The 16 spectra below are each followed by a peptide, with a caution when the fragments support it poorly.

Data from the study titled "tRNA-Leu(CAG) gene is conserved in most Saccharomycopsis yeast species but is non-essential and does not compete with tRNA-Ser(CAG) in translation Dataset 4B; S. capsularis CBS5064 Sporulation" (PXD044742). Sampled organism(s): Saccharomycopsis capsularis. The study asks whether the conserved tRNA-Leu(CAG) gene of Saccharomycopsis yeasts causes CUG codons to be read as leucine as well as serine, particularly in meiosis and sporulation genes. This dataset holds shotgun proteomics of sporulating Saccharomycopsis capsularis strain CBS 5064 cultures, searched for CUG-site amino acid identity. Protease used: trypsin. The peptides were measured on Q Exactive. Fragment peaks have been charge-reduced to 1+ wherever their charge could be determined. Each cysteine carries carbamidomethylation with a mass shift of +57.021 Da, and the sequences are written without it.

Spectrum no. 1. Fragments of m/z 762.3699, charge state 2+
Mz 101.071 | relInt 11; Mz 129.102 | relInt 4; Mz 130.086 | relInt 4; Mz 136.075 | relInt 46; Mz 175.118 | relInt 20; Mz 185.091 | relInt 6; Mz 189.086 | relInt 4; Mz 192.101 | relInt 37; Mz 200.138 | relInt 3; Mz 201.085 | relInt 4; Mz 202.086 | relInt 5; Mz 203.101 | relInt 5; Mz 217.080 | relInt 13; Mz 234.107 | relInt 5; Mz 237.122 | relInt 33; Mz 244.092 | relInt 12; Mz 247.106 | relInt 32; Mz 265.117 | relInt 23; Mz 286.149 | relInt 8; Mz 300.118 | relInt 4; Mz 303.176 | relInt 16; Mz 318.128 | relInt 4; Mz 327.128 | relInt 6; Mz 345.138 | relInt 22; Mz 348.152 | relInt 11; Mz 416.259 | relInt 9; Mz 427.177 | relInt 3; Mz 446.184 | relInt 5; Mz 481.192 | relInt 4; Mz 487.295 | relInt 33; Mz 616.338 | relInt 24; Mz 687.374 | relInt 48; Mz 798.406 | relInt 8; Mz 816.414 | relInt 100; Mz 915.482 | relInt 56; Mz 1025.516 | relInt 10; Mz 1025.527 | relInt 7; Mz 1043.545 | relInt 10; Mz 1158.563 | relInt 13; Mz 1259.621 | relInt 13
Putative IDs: unassigned

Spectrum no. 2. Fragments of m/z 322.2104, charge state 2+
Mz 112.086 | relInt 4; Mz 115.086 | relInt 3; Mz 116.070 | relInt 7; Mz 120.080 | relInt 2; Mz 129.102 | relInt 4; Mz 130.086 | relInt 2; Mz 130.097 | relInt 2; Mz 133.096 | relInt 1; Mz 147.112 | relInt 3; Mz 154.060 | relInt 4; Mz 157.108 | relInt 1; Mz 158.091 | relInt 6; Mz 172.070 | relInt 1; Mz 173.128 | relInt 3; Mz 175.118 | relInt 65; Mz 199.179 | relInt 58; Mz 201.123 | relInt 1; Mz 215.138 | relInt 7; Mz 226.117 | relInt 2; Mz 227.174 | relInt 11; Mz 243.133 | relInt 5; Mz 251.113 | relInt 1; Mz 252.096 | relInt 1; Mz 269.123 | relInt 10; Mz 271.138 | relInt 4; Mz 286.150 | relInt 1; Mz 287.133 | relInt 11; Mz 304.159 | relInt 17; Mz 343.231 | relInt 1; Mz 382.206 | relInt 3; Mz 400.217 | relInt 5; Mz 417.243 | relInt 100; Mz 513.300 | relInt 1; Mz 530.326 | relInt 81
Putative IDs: no confident match

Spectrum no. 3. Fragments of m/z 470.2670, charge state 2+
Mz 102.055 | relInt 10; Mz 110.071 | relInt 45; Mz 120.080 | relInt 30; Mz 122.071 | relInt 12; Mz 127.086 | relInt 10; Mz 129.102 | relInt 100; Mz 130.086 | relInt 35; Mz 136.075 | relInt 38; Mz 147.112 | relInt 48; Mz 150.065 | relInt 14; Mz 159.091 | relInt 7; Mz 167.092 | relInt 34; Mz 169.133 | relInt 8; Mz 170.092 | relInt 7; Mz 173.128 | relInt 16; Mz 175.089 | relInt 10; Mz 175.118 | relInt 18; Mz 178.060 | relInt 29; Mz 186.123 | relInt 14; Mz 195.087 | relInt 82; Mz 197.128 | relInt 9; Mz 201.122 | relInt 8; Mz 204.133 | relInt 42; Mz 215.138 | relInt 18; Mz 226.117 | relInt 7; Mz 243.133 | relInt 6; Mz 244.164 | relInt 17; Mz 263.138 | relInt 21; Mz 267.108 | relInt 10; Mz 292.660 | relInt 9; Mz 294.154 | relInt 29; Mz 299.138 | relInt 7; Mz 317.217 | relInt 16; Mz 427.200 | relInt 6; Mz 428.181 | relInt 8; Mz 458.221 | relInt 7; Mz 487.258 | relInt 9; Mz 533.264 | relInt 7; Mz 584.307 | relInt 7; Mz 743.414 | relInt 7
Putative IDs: unassigned

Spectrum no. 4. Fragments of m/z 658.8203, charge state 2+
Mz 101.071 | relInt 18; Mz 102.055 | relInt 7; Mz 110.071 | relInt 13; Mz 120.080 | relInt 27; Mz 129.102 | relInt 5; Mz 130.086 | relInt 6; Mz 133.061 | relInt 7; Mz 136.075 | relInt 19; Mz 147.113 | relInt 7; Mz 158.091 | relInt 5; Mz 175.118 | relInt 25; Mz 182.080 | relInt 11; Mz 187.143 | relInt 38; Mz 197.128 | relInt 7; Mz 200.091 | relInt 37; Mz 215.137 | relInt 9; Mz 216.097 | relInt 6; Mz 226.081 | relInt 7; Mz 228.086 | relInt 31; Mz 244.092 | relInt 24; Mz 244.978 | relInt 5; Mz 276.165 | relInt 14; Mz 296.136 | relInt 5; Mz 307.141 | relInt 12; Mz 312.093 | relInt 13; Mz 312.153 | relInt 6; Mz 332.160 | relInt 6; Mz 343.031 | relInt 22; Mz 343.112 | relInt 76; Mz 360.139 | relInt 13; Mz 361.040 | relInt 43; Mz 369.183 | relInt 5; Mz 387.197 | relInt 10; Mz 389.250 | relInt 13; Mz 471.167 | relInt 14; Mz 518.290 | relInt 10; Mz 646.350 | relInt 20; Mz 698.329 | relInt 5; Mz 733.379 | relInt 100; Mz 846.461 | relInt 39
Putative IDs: none found

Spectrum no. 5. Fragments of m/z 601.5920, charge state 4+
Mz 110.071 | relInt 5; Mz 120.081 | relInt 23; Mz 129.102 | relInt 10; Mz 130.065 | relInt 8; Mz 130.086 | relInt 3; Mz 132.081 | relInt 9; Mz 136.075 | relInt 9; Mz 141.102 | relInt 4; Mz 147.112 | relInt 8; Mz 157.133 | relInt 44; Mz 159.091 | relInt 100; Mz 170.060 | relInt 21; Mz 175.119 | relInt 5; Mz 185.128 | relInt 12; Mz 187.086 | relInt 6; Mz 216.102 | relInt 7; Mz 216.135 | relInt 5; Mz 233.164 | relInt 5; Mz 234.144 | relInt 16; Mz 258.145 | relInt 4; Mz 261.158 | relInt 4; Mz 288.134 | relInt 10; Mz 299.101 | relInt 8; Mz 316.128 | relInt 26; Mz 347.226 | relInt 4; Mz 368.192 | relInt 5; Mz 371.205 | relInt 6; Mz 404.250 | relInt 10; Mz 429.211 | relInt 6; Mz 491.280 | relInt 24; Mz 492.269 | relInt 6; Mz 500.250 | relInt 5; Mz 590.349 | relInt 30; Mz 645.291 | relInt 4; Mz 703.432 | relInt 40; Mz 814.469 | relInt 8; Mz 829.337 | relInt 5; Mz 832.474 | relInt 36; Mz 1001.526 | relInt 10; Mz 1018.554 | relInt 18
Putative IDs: not identified

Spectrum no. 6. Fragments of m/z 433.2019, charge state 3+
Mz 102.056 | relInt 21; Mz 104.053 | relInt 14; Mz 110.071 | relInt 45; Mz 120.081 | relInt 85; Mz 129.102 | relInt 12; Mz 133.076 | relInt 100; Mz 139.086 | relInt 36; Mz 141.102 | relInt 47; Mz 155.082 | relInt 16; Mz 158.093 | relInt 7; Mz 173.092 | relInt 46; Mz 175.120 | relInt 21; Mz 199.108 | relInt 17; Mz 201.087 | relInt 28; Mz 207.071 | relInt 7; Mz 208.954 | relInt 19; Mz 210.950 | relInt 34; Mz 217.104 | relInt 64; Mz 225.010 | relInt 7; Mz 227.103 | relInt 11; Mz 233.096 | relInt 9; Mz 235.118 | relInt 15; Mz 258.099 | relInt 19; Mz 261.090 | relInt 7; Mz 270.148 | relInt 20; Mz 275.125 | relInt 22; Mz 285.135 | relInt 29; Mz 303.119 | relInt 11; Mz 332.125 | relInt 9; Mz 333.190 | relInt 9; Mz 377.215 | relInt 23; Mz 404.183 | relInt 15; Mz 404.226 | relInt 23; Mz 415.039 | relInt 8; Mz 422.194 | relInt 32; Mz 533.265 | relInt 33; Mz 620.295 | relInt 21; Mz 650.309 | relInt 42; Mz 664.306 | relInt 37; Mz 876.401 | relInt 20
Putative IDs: unknown

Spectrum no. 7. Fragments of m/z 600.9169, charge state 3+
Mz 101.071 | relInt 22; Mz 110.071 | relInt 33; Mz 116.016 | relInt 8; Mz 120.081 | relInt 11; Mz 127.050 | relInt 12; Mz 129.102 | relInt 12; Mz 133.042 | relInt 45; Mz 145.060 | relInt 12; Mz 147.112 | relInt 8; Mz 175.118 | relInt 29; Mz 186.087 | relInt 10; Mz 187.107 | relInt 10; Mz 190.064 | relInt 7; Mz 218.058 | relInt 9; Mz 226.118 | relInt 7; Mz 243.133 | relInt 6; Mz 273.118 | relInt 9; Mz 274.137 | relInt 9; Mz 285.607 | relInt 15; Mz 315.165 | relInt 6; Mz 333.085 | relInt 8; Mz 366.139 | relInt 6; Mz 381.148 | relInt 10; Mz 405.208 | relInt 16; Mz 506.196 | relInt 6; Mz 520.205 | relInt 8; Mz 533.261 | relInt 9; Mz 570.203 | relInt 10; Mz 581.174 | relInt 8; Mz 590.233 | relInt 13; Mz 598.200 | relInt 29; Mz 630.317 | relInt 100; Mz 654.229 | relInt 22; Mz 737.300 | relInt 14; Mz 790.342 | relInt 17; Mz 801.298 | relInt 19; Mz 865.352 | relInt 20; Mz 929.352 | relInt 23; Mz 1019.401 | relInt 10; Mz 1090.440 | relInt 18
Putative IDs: not identified

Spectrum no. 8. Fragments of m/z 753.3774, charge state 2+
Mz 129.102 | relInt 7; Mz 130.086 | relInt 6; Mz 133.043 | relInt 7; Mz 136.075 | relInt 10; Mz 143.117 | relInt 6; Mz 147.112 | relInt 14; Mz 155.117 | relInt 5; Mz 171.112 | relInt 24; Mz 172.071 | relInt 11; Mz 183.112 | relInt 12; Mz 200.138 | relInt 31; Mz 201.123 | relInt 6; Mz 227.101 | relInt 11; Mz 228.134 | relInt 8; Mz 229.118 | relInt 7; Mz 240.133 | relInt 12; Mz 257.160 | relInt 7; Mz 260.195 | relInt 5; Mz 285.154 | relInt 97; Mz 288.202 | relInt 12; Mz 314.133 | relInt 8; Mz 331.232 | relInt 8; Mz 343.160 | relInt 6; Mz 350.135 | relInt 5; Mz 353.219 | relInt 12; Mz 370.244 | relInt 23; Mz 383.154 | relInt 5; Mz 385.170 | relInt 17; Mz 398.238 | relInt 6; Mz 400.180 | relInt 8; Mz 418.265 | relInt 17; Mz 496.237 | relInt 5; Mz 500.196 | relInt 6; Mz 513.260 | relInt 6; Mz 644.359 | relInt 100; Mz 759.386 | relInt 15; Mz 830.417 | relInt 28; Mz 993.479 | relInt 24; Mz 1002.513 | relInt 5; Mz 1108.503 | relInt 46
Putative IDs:
* NLGLDMEWNSAKK (prob. 70%)
* anything else (prob. 30%)
Marked peaks: y1 147.112; y8 993.479; y9 1108.503; b2 228.134; b3 285.154; b4 398.238; b5 513.260; y1-H2O 129.102; y1-NH3 130.086; b5-NH3 496.237; a2 200.138; a3 257.160; a4 370.244

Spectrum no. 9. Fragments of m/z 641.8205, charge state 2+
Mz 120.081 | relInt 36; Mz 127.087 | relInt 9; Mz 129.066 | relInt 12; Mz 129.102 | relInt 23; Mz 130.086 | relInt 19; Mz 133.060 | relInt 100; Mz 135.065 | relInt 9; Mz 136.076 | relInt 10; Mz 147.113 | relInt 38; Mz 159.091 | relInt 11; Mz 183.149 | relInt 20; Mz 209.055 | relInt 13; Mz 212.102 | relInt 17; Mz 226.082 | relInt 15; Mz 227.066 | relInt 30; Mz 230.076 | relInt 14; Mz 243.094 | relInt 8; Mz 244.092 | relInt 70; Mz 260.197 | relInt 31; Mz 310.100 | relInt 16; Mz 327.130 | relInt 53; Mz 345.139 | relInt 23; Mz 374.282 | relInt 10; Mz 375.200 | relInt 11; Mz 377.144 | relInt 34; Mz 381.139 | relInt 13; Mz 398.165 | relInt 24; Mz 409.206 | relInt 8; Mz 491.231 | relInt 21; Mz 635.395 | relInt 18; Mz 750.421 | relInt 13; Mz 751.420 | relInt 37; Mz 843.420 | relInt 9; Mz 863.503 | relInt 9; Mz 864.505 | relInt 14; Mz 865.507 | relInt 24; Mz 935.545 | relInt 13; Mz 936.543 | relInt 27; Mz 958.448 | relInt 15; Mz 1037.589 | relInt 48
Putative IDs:
* GGPLDSSFLFDK (prob. 90%)
Chemical formula: C59H87N13O19
Monoisotopic mass: 1281.6241 Da
Precursor error: +1.8 ppm
Marked peaks: y1 147.113; y3 409.206; y7 843.420; y8 958.448; b3 212.102; y1-H2O 129.102; y1-NH3 130.086; Imm-F 120.081

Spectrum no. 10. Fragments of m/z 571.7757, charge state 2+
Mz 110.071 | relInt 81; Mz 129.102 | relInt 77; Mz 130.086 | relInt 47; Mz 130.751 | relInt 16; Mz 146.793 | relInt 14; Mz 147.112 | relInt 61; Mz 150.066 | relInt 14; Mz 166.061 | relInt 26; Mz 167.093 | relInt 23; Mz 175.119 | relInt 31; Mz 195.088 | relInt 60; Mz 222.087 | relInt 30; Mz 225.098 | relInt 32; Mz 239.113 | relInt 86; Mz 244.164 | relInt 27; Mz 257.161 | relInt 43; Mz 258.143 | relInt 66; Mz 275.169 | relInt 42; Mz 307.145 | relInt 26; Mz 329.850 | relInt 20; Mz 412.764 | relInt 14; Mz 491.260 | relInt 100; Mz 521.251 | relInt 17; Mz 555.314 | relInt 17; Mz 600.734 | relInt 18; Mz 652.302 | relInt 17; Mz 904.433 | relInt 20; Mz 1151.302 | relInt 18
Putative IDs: unassigned

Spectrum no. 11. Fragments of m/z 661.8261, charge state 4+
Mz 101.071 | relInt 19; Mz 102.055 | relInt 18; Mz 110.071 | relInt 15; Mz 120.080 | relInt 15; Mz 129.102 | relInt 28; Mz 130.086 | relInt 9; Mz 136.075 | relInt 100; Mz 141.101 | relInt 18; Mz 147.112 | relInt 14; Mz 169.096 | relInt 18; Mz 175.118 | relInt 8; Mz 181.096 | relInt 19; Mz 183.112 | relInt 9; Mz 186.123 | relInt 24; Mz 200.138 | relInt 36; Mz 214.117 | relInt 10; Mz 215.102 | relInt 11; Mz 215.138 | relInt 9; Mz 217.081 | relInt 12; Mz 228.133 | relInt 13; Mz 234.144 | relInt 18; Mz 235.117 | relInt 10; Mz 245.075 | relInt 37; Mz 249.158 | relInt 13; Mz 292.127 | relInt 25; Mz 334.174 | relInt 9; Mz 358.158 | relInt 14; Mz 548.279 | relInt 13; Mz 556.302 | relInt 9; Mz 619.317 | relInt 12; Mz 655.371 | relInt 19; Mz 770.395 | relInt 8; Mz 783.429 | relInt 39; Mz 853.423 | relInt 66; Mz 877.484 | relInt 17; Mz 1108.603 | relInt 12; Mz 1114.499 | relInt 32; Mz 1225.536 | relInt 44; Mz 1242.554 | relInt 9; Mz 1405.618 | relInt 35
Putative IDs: unknown

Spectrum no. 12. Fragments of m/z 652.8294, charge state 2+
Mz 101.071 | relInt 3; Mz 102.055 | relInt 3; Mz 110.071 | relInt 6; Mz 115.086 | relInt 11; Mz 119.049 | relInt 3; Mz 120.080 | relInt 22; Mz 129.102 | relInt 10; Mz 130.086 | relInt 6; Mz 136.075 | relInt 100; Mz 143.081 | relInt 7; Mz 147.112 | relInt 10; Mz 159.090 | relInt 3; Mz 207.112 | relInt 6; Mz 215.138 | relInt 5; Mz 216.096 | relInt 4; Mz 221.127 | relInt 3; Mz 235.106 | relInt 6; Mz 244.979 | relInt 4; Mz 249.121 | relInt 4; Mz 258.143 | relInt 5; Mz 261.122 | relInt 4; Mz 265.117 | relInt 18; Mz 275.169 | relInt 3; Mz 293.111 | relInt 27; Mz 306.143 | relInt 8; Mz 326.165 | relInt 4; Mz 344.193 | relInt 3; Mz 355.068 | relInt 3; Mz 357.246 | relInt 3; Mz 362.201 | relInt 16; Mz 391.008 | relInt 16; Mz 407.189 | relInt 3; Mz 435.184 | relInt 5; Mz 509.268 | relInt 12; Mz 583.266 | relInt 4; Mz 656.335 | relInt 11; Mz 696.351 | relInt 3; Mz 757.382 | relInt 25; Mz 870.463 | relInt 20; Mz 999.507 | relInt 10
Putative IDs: no peptide assigned

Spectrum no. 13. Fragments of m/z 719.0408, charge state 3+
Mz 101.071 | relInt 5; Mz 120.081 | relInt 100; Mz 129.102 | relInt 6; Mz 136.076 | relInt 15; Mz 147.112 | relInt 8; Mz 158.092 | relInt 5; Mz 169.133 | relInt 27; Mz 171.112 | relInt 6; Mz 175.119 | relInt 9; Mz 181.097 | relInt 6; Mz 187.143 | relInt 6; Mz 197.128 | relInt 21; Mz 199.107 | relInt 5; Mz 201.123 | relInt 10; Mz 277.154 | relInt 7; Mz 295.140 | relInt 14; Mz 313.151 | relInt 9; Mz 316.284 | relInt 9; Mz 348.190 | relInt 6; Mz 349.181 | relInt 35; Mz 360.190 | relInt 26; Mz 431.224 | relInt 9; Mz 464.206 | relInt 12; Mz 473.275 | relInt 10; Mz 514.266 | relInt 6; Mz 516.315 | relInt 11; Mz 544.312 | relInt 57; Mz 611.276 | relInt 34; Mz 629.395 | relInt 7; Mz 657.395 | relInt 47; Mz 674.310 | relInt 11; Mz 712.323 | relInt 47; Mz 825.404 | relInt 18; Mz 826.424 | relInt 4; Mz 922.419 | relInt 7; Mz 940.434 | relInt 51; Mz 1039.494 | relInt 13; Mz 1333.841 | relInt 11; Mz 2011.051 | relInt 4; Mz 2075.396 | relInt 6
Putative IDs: none found

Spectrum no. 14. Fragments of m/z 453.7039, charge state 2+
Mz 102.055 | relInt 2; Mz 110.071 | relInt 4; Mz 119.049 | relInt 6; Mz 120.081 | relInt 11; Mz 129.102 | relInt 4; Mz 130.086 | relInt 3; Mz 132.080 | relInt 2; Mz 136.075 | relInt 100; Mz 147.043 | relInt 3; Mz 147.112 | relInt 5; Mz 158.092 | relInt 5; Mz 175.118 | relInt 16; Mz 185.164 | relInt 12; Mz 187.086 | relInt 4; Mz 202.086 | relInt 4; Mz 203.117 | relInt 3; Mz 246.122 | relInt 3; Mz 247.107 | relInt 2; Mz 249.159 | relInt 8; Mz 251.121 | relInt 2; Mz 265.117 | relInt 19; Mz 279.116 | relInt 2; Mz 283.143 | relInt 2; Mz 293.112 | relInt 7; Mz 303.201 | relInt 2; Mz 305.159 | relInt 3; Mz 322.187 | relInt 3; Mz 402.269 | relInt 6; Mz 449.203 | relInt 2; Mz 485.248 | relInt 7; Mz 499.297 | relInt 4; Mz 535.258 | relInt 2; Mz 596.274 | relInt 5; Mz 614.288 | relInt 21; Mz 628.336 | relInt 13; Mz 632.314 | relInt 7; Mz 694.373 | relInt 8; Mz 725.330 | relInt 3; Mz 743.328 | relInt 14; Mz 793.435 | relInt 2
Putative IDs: no reliable match

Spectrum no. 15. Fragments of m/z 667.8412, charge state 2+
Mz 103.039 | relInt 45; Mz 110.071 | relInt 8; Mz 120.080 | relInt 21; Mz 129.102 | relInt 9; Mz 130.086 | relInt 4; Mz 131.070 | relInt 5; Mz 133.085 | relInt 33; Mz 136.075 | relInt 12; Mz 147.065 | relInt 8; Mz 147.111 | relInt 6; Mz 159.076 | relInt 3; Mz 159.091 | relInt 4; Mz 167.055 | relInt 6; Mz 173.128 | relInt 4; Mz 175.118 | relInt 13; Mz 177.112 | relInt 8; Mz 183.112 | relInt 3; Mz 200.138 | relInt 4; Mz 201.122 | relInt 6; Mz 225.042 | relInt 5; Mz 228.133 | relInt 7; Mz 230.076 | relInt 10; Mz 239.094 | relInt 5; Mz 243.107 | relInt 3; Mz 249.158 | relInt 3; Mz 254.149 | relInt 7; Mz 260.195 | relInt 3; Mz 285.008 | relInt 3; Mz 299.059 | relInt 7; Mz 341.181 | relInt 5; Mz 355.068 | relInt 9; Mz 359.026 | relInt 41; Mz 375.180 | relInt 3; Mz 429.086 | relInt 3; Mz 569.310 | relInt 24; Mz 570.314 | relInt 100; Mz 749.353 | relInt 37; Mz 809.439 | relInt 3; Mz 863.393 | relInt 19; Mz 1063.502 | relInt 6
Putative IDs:
* GTLSLNPFNTDR (prob. 70%)
* anything else (prob. 30%)
Marked peaks: y1 175.118; y6 749.353; y6^2 375.180; y7 863.393; y9 1063.502; b2 159.076; b3-H2O 254.149; b4-H2O 341.181; Imm-F 120.080

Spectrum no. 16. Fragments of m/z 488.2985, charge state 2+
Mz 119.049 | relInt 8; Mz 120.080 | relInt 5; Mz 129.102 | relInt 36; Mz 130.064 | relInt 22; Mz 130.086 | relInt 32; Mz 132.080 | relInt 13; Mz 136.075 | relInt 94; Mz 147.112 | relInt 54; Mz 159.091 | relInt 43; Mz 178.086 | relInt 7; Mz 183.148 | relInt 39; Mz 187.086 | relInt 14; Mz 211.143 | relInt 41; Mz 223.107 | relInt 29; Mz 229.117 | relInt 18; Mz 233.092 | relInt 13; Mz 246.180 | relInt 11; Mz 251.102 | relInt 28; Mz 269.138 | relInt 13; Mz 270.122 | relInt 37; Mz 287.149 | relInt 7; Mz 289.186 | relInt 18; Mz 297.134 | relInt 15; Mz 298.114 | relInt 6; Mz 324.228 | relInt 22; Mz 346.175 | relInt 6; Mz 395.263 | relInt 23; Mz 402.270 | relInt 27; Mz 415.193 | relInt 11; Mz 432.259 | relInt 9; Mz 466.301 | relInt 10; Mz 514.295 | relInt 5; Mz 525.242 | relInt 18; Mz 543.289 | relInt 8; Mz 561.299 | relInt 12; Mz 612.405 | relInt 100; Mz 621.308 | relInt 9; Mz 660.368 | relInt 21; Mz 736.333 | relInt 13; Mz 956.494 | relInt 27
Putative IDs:
* YSIPIIAAK (prob. 90%)
Chemical formula: C47H78N10O12
Monoisotopic mass: 974.5801 Da
Precursor error: +2.4 ppm
Marked peaks: y1 147.112; y3 289.186; y4 402.270; y6 612.405; b2 251.102; y1-H2O 129.102; y1-NH3 130.086; b2-H2O 233.092; b3-H2O 346.175; a2 223.107; internal IP-CO 183.148; internal IP 211.143; internal IPI 324.228; internal PIIA 395.263; internal PIIAA 466.301; Imm-Y 136.075